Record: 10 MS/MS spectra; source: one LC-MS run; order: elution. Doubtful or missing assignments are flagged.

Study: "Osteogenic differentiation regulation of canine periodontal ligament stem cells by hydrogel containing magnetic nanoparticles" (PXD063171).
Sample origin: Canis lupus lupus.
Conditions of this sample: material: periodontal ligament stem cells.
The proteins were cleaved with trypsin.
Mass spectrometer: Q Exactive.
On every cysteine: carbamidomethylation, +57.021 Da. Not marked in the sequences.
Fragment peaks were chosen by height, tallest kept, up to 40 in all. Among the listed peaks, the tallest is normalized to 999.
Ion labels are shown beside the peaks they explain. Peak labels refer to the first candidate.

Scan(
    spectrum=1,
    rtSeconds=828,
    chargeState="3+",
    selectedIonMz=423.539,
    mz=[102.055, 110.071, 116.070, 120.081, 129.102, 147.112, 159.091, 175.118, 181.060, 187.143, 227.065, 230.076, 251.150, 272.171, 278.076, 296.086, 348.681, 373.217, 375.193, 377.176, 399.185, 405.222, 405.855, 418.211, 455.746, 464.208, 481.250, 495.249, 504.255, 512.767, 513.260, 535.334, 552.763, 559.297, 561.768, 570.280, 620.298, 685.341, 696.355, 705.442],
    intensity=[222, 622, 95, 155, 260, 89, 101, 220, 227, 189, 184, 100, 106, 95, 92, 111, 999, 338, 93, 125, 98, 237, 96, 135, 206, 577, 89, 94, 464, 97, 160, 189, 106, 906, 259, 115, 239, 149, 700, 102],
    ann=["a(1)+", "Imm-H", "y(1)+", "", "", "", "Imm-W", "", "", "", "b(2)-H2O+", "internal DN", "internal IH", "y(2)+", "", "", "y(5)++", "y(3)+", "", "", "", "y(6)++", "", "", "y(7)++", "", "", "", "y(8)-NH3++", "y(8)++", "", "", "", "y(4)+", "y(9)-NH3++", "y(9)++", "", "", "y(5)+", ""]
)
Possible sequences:
  EDNTIHWTRP (0.99)
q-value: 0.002
Termini: one end was not made by the enzyme

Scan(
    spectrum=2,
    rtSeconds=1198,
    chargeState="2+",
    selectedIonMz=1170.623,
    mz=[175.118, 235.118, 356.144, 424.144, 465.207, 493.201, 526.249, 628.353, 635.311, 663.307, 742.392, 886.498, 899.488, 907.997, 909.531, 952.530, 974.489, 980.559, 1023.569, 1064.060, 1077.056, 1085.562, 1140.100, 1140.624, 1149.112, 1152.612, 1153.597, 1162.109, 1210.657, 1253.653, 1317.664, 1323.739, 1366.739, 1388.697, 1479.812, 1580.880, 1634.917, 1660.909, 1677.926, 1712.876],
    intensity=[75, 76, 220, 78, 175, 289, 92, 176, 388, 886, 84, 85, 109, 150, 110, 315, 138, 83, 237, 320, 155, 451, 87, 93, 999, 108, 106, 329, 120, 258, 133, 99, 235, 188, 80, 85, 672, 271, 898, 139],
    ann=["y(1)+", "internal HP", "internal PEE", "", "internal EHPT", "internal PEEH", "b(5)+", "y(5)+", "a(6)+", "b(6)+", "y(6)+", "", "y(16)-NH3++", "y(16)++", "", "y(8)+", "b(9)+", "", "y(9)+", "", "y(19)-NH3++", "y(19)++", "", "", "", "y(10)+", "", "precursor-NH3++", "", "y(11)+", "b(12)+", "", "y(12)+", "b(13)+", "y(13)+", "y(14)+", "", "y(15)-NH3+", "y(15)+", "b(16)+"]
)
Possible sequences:
  VAPEEHPTLLTEAPLNPK[Carbamyl]ANR (0.85)
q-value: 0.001

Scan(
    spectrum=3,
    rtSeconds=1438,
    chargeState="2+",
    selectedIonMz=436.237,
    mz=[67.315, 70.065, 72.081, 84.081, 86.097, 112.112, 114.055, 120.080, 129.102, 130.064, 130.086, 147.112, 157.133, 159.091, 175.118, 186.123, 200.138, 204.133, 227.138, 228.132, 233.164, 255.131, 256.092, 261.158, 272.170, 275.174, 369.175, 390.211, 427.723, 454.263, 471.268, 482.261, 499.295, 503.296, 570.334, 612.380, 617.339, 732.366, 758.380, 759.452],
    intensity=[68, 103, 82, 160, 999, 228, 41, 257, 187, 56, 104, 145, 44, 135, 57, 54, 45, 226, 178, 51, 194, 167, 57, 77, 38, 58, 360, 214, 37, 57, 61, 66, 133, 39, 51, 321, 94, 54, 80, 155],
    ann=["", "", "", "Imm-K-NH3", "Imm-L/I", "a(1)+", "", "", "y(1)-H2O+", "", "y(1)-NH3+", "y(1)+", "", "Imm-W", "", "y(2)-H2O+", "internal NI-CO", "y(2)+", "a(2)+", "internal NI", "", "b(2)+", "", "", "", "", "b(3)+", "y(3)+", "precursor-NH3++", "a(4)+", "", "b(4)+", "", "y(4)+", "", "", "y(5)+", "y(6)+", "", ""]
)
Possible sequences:
  [Delta:H(2)C(2)]-LDNIWGK (0.90)
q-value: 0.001

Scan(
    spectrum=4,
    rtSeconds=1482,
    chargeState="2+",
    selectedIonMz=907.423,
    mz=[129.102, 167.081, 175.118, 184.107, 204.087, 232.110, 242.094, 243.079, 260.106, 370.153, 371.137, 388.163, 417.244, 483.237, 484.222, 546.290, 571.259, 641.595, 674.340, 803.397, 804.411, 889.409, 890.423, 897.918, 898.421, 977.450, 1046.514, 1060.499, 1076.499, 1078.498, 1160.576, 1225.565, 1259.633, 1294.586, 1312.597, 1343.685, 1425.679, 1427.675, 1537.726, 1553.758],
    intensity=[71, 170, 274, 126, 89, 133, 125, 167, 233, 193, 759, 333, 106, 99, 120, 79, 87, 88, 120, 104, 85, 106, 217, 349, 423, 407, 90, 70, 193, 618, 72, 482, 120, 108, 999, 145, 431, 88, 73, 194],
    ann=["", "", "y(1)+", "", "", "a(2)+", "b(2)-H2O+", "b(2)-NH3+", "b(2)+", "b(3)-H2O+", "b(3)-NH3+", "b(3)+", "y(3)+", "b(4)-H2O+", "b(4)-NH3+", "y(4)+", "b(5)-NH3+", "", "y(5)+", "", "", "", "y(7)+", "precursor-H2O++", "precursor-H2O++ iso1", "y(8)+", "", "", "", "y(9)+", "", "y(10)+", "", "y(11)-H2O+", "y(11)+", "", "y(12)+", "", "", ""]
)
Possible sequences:
  QMQLSFTSSEQELER with an M+1 precursor (0.99)
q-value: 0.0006

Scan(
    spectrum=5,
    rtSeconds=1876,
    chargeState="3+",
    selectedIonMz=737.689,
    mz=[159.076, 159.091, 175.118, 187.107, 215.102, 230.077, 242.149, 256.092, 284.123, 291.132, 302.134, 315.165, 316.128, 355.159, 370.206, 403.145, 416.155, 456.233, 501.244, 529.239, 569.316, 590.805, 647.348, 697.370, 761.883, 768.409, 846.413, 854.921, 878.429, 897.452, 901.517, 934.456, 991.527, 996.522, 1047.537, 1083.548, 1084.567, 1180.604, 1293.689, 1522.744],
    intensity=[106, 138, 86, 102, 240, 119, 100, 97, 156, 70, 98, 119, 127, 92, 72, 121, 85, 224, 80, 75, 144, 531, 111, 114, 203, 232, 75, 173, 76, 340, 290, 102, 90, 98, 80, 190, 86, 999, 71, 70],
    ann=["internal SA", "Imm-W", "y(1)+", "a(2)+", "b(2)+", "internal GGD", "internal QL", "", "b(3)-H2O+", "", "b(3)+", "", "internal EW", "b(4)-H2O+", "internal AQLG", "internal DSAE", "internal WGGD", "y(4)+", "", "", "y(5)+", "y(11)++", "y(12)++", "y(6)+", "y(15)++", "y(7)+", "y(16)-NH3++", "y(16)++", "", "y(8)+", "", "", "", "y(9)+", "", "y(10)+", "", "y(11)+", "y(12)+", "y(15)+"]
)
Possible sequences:
  VDSAEWGGDLPSVEAQLGSHR with an M+1 precursor (0.99)
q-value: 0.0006

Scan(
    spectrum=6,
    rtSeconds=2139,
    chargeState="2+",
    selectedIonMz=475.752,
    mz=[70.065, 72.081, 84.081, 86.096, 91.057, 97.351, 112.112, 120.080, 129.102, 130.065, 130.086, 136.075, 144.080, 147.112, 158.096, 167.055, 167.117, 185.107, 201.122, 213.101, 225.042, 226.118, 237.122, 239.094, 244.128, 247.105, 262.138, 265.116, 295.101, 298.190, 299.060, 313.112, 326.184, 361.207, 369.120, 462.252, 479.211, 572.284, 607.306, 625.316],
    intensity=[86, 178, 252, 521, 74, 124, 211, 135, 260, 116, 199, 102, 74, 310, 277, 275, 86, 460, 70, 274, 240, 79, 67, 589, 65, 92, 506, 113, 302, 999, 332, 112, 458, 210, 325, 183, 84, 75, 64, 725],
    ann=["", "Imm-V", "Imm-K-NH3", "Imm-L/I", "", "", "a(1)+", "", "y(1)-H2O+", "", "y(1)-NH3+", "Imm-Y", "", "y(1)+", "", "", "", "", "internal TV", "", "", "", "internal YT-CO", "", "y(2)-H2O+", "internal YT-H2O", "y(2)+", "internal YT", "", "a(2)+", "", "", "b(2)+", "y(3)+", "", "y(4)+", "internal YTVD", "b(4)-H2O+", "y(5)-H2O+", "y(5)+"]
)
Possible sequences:
  [Delta:H(2)C(2)]-LWYTVDK (0.85)
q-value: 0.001

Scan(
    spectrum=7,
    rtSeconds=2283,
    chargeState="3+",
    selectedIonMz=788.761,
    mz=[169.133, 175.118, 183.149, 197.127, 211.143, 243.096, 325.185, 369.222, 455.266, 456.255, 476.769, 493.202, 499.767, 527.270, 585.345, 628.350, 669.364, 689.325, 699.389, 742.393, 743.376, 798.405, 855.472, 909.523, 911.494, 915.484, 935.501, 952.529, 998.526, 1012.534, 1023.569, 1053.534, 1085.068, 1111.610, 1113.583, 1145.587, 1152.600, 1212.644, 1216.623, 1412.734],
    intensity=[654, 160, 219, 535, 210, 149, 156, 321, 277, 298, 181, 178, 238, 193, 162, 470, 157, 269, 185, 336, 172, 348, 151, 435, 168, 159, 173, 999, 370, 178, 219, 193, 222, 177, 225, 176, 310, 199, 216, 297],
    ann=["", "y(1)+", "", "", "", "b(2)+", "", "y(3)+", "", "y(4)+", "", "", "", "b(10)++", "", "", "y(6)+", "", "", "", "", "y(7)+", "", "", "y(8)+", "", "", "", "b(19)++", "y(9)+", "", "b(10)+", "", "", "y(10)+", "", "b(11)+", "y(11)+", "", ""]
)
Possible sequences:
  [Delta:H(2)C(2)]-DTLTSRPAQGVVTTLENVSPPR (0.80)

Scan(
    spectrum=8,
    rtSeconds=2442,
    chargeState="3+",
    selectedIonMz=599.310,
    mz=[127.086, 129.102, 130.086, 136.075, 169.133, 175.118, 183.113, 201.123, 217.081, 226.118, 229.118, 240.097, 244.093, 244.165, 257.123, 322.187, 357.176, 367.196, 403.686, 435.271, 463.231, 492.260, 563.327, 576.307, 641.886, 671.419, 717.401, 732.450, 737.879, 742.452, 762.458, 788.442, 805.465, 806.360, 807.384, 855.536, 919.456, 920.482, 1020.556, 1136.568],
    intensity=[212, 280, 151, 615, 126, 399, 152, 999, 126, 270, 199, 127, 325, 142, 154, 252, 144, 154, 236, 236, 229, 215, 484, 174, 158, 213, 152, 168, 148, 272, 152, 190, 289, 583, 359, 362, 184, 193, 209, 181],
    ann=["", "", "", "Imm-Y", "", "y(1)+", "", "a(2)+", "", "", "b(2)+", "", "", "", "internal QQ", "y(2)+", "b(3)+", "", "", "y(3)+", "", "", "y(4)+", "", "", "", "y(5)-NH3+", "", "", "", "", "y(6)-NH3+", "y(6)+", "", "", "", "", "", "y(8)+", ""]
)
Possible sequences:
  DLQQYQSQAK[Carbamyl]QLFR (0.90)
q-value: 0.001

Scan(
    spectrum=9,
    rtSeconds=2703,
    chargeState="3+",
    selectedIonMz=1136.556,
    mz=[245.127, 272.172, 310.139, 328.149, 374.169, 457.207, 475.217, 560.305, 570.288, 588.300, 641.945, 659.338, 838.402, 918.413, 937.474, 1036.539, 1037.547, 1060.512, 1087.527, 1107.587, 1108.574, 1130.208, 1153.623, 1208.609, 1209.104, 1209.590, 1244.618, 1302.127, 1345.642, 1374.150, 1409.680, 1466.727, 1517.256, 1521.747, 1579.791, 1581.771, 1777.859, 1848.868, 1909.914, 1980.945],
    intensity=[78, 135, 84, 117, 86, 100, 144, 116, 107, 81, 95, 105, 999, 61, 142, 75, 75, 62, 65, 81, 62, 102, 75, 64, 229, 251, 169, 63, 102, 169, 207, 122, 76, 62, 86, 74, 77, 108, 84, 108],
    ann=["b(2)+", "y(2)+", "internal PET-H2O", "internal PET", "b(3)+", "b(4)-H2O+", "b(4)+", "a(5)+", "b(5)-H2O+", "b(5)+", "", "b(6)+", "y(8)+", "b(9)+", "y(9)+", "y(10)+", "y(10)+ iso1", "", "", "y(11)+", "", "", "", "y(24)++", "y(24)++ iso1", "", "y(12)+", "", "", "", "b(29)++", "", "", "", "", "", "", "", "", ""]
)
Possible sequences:
  FPETIAGSDAPSLATVAGTCVDHAVVPPGGEEPR with an M+3 precursor (0.90)

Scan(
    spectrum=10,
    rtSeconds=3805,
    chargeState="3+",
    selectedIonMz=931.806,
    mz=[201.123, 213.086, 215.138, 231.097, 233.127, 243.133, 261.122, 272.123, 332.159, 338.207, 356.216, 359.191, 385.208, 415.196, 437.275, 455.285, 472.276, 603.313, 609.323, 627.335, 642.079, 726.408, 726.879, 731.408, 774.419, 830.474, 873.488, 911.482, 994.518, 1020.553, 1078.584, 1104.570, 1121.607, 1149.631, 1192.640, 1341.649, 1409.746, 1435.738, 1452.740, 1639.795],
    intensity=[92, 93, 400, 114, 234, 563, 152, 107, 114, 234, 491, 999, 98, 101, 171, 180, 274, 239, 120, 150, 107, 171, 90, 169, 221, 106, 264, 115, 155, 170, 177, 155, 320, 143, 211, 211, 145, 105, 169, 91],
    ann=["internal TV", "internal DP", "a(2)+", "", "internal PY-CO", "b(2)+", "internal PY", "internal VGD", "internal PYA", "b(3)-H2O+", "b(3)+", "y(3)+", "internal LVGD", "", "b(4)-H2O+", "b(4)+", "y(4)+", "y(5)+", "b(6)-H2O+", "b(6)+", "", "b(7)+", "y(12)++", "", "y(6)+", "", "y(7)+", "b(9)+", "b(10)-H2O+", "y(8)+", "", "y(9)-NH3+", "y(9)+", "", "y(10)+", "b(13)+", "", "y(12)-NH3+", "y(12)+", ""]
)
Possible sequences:
  EILVGDVGQTVDDPYATFVK[Carbamyl]MLPDK (0.90)
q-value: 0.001